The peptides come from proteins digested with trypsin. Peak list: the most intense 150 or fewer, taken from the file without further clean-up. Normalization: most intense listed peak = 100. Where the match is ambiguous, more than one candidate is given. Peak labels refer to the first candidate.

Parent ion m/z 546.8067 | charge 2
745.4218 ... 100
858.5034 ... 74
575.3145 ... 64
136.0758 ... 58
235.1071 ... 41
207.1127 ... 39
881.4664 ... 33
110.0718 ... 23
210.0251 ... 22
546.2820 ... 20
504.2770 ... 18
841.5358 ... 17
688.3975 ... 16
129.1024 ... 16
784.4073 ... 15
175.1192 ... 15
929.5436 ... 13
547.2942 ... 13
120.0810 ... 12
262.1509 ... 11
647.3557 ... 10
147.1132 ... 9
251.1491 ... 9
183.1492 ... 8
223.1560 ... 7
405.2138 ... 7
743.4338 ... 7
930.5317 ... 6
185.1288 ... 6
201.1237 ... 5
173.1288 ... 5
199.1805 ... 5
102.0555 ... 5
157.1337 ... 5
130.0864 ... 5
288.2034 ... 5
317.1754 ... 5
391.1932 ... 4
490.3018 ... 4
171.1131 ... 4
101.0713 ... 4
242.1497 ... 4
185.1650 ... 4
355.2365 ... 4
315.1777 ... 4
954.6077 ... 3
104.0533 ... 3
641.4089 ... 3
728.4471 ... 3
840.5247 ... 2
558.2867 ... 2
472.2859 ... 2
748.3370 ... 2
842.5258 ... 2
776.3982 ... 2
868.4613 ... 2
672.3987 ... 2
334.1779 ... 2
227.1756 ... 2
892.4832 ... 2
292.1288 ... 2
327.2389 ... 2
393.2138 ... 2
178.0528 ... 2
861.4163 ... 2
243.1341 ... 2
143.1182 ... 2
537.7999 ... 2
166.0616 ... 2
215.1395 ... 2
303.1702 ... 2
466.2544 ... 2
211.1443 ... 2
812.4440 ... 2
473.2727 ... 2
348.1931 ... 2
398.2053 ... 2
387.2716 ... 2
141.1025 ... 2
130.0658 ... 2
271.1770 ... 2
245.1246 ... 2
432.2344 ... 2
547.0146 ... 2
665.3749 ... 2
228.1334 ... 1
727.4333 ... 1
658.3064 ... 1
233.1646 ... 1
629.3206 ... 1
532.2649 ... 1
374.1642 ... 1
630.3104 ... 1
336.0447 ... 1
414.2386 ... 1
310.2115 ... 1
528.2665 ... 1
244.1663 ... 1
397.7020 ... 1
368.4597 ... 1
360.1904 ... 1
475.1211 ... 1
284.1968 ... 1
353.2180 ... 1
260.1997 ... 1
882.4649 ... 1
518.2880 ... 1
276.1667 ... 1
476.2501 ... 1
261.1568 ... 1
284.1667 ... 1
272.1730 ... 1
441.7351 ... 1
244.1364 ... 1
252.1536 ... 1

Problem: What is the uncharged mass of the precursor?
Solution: It is 1091.599 Da, since (m/z − 1.00728) × 2 gives that value.

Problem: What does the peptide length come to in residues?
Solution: 10 amino acid residues.

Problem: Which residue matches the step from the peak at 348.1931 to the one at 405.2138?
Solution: Observed 57.0207, residue mass 57.0215, matched to glycine (G).

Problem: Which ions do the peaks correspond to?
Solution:
175.1192,y1 +R
262.1509,y2 +S
391.1932,y3 +E
504.2770,y4 +L
575.3145,y5 +A
688.3975,y6 +I
745.4218,y7 +G
858.5034,y8 +L
929.5436,y9 +A
235.1071,b2 +YA
348.1931,b3 +L
405.2138,b4 +G
245.1246,y2-NH3
374.1642,y3-NH3
558.2867,y5-NH3
207.1127,a2
537.7999,precursor-H2O(2+)
143.1182,int(LG-CO)
157.1337,int(AL-CO)
171.1131,int(LG)
185.1288,int(AL)
215.1395,int(LE-CO)
242.1497,int(ALG)
243.1341,int(LE)
284.1968,int(LGI)
355.2365,int(ALGI)
102.0555,E immonium
136.0758,Y immonium
244.1364,int(LE) 13C

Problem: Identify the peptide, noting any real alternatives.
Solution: YALGIALESR
Match probability: 99%
Also possible: -

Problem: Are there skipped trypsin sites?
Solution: None.

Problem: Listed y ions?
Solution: y1, y2, y3, y4, y5, y6, y7, y8 and y9.